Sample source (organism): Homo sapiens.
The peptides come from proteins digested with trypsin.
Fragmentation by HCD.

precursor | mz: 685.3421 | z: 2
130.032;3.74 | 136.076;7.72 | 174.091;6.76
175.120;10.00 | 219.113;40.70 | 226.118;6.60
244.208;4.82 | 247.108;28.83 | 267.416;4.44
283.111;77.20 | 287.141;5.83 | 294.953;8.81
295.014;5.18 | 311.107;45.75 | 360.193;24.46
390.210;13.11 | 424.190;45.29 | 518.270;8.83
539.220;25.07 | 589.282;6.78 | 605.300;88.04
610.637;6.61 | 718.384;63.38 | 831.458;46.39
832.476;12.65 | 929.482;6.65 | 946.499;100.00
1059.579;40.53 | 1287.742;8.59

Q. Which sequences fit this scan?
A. M(ox)YLDLLSQSQR
Reliability: very high, 99%
Next best: nothing close

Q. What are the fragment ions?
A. immonium Y = 136.076; y1 = 175.120; b2-CH4SO = 247.108; a2 = 283.111; b2 = 311.107; b3-CH4SO = 360.193; y3 = 390.210; b3 = 424.190; y4 = 518.270; b4 = 539.220; y5 = 605.300; y6 = 718.384; y7 = 831.458; y8-NH3 = 929.482; y8 = 946.499; y9 = 1059.579

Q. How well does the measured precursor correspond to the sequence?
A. Theory gives m/z 685.3427; the error is then -0.8 ppm.

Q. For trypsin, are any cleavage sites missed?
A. Missed sites: 0.

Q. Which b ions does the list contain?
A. b2, b3 and b4.

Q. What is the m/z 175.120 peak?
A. Peak m/z 175.120 -> y1: the last residue (R), charge 1+.